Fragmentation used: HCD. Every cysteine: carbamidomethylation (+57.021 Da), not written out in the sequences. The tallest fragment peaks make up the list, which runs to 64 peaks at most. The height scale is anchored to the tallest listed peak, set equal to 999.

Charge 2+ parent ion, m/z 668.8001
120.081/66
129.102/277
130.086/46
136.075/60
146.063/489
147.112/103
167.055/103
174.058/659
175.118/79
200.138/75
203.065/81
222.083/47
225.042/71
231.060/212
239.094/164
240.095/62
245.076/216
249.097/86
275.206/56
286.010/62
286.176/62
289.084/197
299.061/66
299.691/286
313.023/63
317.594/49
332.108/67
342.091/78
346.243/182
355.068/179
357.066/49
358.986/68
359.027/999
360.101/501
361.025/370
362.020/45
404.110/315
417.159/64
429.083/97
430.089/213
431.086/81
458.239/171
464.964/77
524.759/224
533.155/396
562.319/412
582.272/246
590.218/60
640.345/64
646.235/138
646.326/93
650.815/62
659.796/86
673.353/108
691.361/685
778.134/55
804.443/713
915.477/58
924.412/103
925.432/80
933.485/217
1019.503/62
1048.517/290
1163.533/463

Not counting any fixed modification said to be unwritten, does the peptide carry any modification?
Yes, the peptide is modified: acetylation on the N-terminus.

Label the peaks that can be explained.
147.112 is y1, 275.206 is y2, 346.243 is y3, 562.319 is y5, 691.361 is y6, 804.443 is y7, 933.485 is y8, 1048.517 is y9, 524.759 is y9^2+, 1163.533 is y10, 582.272 is y10^2+, 174.058 is b1, 289.084 is b2, 404.110 is b3, 533.155 is b4, 646.235 is b5, 129.102 is y1-H2O, 130.086 is y1-NH3, 673.353 is y6-H2O, 915.477 is y8-H2O, 458.239 is y8-H2O^2+, 146.063 is a1, 659.796 is precursor-H2O^2+, 200.138 is internal AK, 203.065 is internal DD-CO, 231.060 is internal DD, 245.076 is internal DE, 342.091 is internal DDE-H2O, 360.101 is internal DDE, 417.159 is internal ESEA

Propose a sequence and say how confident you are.
(+42.01)-MDDEIESEAKK
Confidence: almost certain, 99%

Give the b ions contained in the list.
b1, b2, b3, b4 and b5.

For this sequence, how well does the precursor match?
Error in ppm: -0.6 (calculated m/z 668.8005).

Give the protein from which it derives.
Nexilin (NEXN, Q0ZGT2), residues 229 to 239.